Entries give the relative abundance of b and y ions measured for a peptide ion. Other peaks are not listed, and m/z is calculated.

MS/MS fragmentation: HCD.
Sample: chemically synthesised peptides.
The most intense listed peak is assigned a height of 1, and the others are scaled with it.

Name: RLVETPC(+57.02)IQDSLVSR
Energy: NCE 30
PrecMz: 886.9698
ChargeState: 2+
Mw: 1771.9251
m_z: [175.119,498.303,561.336,599.351,606.806,650.322,856.435,969.519,1174.589,1212.604,1275.636,1511.789,1598.821,1616.831]
rel: [0.253,0.242,1.000,0.124,0.028,0.096,0.046,0.046,0.164,0.733,0.206,0.033,0.047,0.109]
assignment: ["y1","b4","y5","b5","b10++","b11++","b7","b8","y10","b10","y11","b13","b14","y14"]

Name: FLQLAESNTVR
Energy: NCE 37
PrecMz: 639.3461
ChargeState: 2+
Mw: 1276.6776
m_z: [175.119,261.160,274.187,375.235,389.218,489.278,502.302,576.310,705.353,776.390,889.474,1017.532,1130.616]
rel: [0.233,0.252,0.061,0.055,0.224,0.081,0.016,0.477,0.438,1.000,0.732,0.418,0.028]
assignment: ["y1","b2","y2","y3","b3","y4","b4","y5","y6","y7","y8","y9","y10"]

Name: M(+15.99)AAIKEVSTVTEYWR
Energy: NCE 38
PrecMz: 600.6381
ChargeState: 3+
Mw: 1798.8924
m_z: [175.119,219.080,266.152,290.117,361.198,403.201,524.262,531.296,653.304,660.339,754.352,759.407,813.398,853.420,947.487,954.468,1041.500,1140.568,1269.611]
rel: [0.435,0.306,0.038,0.245,0.159,0.119,0.506,0.017,0.358,0.097,1.000,0.083,0.021,0.242,0.034,0.146,0.167,0.049,0.054]
assignment: ["y1","b2","b5++","b3","y2","b4","y3","b5","y4","b6","y5","b7","b14++","y6","b9","y7","y8","y9","y10"]

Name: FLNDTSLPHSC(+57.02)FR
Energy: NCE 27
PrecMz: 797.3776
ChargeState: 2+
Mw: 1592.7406
m_z: [175.119,261.160,322.187,375.203,402.185,458.727,482.218,490.230,552.766,569.250,591.277,610.280,667.301,678.309,706.309,723.843,791.393,803.362,916.446,1003.478,1025.505,1104.526,1219.552,1333.595]
rel: [0.039,0.125,0.017,0.043,0.023,0.019,0.048,0.073,0.065,0.101,0.058,0.030,0.190,0.037,0.053,0.060,0.039,1.000,0.122,0.194,0.036,0.119,0.081,0.127]
assignment: ["y1","b2","y2","b3","y6++","y7++","y3","b4","y9++","y4","b5","y10++","y11++","b6","y5","y12++","b7","y6","y7","y8","b9","y9","y10","y11"]

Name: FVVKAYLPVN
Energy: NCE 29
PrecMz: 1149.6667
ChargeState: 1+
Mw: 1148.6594
m_z: [247.144,329.182,346.213,545.345,708.408,821.492]
rel: [0.320,0.233,0.308,0.624,0.712,1.000]
assignment: ["b2","y3","b3","b5","b6","b7"]

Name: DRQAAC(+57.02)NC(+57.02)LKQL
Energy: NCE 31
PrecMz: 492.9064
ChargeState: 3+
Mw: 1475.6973
m_z: [132.102,236.119,260.160,271.638,272.135,388.255,400.194,471.231,488.690,501.340,542.268,661.370,673.309,702.299,775.413,816.342,976.372,1089.456]
rel: [0.307,0.076,0.091,0.093,0.076,0.244,0.390,0.867,0.176,0.102,1.000,0.122,0.263,0.310,0.091,0.267,0.135,0.160]
assignment: ["y1","b4++","y2","b5++","b2","y3","b3","b4","b8++","y4","b5","y5","b11++","b6","y6","b7","b8","b9"]

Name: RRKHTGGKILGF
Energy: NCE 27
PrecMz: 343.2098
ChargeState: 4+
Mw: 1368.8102
m_z: [157.108,166.086,221.156,223.108,227.142,246.149,289.685,307.854,313.210,317.700,340.209,345.549,346.211,368.720,383.244,396.734,397.231,402.251,441.304,461.278,517.820,634.392,691.414]
rel: [0.013,1.000,0.036,0.346,0.025,0.013,0.105,0.080,0.030,0.017,0.125,0.171,0.022,0.031,0.116,0.051,0.119,0.136,0.029,0.977,0.239,0.040,0.055]
assignment: ["b2++","y1","b3++","y2","b5+++","b6+++","b4++","b8+++","b2","y6++","b5++","b9+++","y7++","b6++","b10+++","y8++","b7++","b11+++","b3","b8++","b9++","y6","y7"]

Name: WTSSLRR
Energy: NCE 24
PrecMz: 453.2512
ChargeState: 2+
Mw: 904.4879
m_z: [175.119,288.134,309.688,360.212,531.336,618.368,719.416,731.383]
rel: [1.000,0.299,0.204,0.419,0.113,0.674,0.311,0.589]
assignment: ["y1","b2","y5++","y6++","y4","y5","y6","b6"]

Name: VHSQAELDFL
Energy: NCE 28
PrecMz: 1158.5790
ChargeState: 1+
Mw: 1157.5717
m_z: [237.135,324.167,452.225,523.262,652.305,765.389,880.416,922.452,1027.484,1059.510]
rel: [0.244,0.149,0.226,0.383,0.684,0.674,1.000,0.132,0.720,0.242]
assignment: ["b2","b3","b4","b5","b6","b7","b8","y8","b9","y9"]

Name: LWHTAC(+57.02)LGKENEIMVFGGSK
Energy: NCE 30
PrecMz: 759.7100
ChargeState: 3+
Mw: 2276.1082
m_z: [147.113,348.188,437.230,495.256,594.325,698.350,725.365,834.908,838.449,870.426,920.950,939.451,967.492,989.480,1081.535,1210.577]
rel: [0.973,0.447,0.460,0.414,0.417,0.308,0.560,0.351,0.488,0.424,0.727,0.243,0.379,1.000,0.298,0.339]
assignment: ["y1","y4","b3","y5","y6","y13++","y7","y15++","y8","y16++","y17++","b8","y9","y18++","y10","y11"]

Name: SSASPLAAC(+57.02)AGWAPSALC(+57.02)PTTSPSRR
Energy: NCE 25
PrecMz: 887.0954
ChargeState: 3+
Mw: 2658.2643
m_z: [175.071,175.119,333.140,430.193,451.246,543.277,614.314,685.352,715.364,750.883,843.923,845.382,872.433,907.952,987.967,1023.486,1059.004,1115.546,1164.073,1243.084,1243.107]
rel: [0.046,0.025,0.072,0.018,0.026,0.054,0.058,0.033,0.115,0.118,0.070,0.033,0.229,0.147,0.311,0.473,0.379,0.125,1.000,0.054,0.054]
assignment: ["b2","y1","b4","b5","y8++","b6","b7","b8","y13++","y14++","y15++","b9","y16++","y17++","y18++","y19++","y20++","y21++","y22++","b25++","y24++"]

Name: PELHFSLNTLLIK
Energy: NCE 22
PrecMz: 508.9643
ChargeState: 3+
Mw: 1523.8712
m_z: [147.113,227.103,239.126,243.686,260.197,294.210,312.661,340.187,351.231,356.177,373.281,407.773,412.719,469.740,477.246,486.365,520.264,524.824,576.806,587.413,593.353,633.348,649.895,689.890,701.456,711.346,714.417,814.540,824.430,901.572,938.473,1039.521,1048.640,1152.605,1265.689]
rel: [0.386,0.148,0.213,0.016,0.240,0.024,0.523,0.031,0.032,0.944,0.167,0.070,0.348,0.309,0.872,0.192,0.377,0.391,0.325,0.404,0.073,0.384,0.471,0.087,1.000,0.177,0.450,0.516,0.066,0.509,0.029,0.029,0.097,0.027,0.038]
assignment: ["y1","b2","b4++","y4++","y2","y5++","b5++","b3","y6++","b6++","y3","y7++","b7++","b8++","b4","y4","b9++","y9++","b10++","y5","y10++","b11++","y11++","b12++","y6","b6","y12++","y7","b7","y8","b8","b9","y9","b10","b11"]